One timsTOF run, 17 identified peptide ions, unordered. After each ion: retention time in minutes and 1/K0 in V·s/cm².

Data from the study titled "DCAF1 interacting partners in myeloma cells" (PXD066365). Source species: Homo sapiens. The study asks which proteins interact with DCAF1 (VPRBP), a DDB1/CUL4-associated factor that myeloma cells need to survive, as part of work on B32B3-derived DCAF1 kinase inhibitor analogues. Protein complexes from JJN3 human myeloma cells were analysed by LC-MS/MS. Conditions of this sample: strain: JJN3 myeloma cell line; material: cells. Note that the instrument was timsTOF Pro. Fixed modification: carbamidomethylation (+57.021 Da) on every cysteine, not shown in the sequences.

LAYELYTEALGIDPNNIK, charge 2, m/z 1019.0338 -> 1/K0 1.177, RT 102.0 min
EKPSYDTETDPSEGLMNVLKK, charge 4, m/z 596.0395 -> 1/K0 0.881, RT 76.4 min
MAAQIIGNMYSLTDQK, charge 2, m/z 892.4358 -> 1/K0 1.094, RT 90.5 min
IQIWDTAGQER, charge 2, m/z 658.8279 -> 1/K0 0.934, RT 65.8 min
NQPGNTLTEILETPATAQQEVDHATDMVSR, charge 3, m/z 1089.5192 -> 1/K0 1.071, RT 103.8 min
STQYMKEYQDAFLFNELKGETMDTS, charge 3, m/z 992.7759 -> 1/K0 1.030, RT 98.2 min
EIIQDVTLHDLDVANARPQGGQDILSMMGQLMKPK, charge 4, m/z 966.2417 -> 1/K0 1.138, RT 107.9 min
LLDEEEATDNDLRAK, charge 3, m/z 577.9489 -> 1/K0 0.853, RT 53.7 min
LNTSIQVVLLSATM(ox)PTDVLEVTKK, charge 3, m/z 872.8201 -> 1/K0 1.024, RT 103.4 min
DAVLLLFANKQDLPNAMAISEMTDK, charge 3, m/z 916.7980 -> 1/K0 0.972, RT 107.5 min
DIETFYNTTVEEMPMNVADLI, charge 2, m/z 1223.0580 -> 1/K0 1.290, RT 119.0 min
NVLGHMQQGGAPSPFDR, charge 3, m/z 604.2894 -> 1/K0 0.785, RT 63.5 min
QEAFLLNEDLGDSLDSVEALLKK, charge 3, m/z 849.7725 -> 1/K0 1.050, RT 111.4 min
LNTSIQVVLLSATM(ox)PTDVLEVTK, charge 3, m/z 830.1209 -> 1/K0 0.950, RT 108.9 min
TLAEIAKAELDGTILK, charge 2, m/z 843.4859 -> 1/K0 1.131, RT 96.6 min
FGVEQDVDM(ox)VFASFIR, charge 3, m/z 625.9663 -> 1/K0 0.880, RT 112.2 min
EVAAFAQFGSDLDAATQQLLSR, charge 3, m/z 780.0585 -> 1/K0 0.997, RT 112.5 min